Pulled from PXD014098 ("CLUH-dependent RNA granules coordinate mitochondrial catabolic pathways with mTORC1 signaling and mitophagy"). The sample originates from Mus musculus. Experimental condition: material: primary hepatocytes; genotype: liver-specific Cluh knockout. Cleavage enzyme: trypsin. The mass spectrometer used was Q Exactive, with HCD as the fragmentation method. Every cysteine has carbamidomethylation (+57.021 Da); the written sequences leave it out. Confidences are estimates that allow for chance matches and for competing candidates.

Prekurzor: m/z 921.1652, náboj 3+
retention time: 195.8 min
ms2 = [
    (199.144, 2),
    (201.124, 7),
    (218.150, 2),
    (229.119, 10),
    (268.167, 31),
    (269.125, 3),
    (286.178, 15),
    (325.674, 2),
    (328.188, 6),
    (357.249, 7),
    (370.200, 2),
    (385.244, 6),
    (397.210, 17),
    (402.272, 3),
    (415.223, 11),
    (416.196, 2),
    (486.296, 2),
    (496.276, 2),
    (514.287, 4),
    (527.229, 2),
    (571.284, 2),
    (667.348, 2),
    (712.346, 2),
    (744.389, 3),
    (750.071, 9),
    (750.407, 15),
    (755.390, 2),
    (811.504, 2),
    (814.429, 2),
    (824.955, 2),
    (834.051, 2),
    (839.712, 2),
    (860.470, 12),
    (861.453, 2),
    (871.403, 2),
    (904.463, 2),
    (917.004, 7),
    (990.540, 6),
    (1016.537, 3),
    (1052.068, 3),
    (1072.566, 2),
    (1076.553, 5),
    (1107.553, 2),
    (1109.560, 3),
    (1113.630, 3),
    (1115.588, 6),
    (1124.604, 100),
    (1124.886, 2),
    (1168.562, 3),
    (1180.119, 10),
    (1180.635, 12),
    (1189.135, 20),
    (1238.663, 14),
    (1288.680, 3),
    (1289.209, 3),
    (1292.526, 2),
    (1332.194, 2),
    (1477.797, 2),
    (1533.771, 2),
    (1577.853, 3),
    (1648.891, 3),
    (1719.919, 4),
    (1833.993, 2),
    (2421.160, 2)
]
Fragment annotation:
* 218.15 = y2 +AK
* 402.27 = y4 +AI
* 1113.63 = y10
* 1577.85 = y14
* 1648.89 = y15 +A
* 824.96 = y15²⁺
* 1719.92 = y16 +A
* 860.47 = y16²⁺
* 917.00 = y17²⁺ +I
* 990.54 = y18²⁺ +F
* 1124.60 = y21²⁺ +PGN
* 1189.14 = y22²⁺ +E
* 1238.66 = y23²⁺ +V
* 286.18 = b3 +VSV
* 385.24 = b4 +V
* 514.29 = b5 +E
* 201.12 = y2-NH3
* 1115.59 = y21-H2O²⁺
* 1180.12 = y22-H2O²⁺
* 268.17 = b3-H2O
* 496.28 = b5-H2O
* 357.25 = a4
* 486.30 = a5
* 199.14 = int. VV
* 229.12 = int. VE
* 269.13 = int. PGN
* 328.19 = int. VVE
* 415.22 = int. SVVE
* 416.20 = int. PGNF
Ranking:
1. VSVVEPGNFIAATSLYSPERIQ[Deamidated]AIAK (likely)